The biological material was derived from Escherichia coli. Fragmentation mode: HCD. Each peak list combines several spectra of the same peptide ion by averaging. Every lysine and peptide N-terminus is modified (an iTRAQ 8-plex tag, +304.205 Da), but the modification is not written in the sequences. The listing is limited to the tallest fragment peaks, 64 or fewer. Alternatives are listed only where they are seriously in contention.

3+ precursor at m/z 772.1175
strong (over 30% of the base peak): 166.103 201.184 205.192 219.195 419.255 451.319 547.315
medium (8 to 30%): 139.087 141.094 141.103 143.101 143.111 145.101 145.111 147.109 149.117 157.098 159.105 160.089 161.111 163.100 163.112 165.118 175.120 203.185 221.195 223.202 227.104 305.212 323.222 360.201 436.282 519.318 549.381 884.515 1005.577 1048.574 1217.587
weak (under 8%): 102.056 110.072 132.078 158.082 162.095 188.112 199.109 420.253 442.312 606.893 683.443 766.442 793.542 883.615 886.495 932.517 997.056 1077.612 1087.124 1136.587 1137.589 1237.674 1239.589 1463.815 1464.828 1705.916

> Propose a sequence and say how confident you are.
NQPELSEDTIKK (near certain)

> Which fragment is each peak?
imm E 102.056 | intact tag 305.212 | b1 419.255 | b1 isotope 420.253 | y2++ 442.312 | y1 451.319 | a2 519.318 | b2 547.315 | y4++ 549.381 | y5++ 606.893 | parent-NH3+++ 766.442 | y2 883.615 | y10++ 884.515 | b5 886.495 | b11++ 932.517 | b8 1217.587

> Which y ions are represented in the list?
y1, y2, y4, y5 and y10.

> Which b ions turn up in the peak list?
b1, b2, b5, b8 and b11.